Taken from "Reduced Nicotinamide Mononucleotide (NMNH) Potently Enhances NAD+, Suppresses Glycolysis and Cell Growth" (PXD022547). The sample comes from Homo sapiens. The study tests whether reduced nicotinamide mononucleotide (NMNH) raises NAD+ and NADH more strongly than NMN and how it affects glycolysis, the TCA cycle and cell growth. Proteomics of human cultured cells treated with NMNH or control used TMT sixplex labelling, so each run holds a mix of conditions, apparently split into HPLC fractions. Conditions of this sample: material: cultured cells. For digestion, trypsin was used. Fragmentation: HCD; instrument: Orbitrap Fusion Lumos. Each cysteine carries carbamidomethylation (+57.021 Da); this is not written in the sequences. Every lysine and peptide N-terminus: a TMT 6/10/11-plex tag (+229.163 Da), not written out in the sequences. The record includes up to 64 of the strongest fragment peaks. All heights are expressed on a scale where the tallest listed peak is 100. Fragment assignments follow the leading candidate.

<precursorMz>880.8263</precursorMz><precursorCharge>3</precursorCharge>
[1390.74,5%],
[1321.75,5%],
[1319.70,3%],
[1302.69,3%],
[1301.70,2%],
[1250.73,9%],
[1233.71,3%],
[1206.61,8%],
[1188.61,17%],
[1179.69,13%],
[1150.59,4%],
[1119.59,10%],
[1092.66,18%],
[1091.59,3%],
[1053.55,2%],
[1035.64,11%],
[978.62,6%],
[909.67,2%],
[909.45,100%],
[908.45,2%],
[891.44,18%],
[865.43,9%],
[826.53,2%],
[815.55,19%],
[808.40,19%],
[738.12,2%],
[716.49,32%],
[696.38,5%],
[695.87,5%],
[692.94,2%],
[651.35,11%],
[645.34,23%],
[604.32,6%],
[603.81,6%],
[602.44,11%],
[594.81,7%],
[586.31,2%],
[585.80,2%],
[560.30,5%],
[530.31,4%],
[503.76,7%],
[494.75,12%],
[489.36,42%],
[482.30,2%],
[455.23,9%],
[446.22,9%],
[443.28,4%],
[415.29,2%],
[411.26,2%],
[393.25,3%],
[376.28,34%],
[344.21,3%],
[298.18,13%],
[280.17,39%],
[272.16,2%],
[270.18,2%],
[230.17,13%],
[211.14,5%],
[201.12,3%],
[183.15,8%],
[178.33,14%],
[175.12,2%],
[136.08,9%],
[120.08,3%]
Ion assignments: 376.28 y1, 489.36 y2, 602.44 y3, 716.49 y4, 815.55 y5, 978.62 y6, 1035.64 y7, 1092.66 y8, 1179.69 y9, 1250.73 y10, 344.21 b1, 443.28 b2, 530.31 b3, 645.34 b4, 808.40 b5, 909.45 b6, 1119.59 b8, 1206.61 b9, 1319.70 b10, 1390.74 b11, 1233.71 y10-NH3, 891.44 b6-H2O, 1188.61 b9-H2O, 1301.70 b10-H2O, 1302.69 b10-NH3, 415.29 a2, 1091.59 a8, 183.15 int PL-CO, 201.12 int LS, 211.14 int PL, 272.16 int SLA, 280.17 int PLS-H2O, 298.18 int PLS, 411.26 int PLSL, 482.30 int PLSLA, 136.08 Y immonium, 230.17 tag ion
Best match: NVSDYTPLSLAASGGYVNIIK
P(correct): 0.99
Competing matches: none in contention
Calculated monoisotopic mass: 2639.4576 Da; Intensity explained: 79%; Cleavages seen: 19 of 20; Precursor neutral mass: 2639.457 Da